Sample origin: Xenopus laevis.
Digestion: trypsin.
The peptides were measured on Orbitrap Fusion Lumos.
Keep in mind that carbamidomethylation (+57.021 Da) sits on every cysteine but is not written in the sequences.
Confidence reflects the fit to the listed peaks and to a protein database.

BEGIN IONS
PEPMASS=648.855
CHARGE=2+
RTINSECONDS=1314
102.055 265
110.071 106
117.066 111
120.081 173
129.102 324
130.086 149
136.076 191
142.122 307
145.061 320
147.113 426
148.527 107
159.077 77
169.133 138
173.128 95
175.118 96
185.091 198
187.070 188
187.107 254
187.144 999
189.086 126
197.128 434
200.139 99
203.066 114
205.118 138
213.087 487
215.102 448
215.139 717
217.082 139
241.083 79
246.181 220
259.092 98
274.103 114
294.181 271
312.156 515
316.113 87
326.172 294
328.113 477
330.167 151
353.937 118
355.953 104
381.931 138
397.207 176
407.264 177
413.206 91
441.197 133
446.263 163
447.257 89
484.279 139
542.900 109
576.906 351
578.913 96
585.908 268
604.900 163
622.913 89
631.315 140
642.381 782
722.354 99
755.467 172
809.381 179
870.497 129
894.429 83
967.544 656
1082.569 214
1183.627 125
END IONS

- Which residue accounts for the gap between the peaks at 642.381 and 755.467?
  The two peaks differ by 113.086; this matches leucine or isoleucine (L/I), residue mass 113.084.

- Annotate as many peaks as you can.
  147.11	y(1)
246.18	y(2)
446.26	y(4)
642.38	y(6)
755.47	y(7)
870.50	y(8)
967.54	y(9)
484.28	y(9)^2
1082.57	y(10)
1183.63	y(11)
215.14	b(2)
330.17	b(3)
129.10	y(1)-H2O
130.09	y(1)-NH3
197.13	b(2)-H2O
312.16	b(3)-H2O
187.14	a(2)
185.09	int. DP-CO
189.09	int. TD-CO
213.09	int. DP
217.08	int. TD
326.17	int. PDL
328.11	int. DPD
397.21	int. PVAE
441.20	int. DPDL
102.06	immonium E

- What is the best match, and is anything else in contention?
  {"ITDPDLPVAEVK": "99%"}

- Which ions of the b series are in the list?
  b2 and b3.

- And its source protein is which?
  Marker of proliferation Ki-67 S homeolog (mki67.S, Q08BU2), residues 2272 to 2283; the same sequence is also encoded elsewhere (other genes: 1).

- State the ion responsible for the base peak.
  At m/z 187.144: a(2), corresponding to the first 2 residues (IT), charge 1+, minus CO.

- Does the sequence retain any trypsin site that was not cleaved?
  None present.